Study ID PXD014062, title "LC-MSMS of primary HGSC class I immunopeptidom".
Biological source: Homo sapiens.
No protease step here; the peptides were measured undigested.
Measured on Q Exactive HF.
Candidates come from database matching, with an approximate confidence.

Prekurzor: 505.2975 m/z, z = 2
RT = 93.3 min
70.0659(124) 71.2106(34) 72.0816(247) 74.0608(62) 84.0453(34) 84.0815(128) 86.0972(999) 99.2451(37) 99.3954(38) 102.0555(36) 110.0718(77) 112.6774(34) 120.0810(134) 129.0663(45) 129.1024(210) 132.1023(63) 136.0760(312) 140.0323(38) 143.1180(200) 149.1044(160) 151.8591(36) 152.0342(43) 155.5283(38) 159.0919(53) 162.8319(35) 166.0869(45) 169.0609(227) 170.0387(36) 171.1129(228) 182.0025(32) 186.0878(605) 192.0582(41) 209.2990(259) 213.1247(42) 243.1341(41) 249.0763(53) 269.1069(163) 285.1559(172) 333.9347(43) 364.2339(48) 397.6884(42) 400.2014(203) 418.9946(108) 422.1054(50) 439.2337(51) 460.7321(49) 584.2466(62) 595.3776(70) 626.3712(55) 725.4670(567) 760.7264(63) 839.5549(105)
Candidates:
1) GQVVIIHML [probable, 95%]
Elemental formula: C46H80N12O11S
Theoretical neutral mass: 1008.5790 Da
Precursor mass error: +1.4 ppm
Intensity explained: 41%
Bond coverage: 5 of 8
Protein: AP-3 complex subunit beta-1 (AP3B1, O00203)
Protein's organism: Homo sapiens
Observed mass: 1008.580 Da
Order not shown by the fragments: G1-Q2, H7-M8
What each peak is: 86.10 imm. L/I, 186.09 b2, 72.08 imm. V, 169.06 b2-NH3, 400.20 y3, 285.16 b3, 110.07 imm. H, 132.10 y1, 626.37 y5, 364.23 int IIH, 84.05 imm. Q-NH3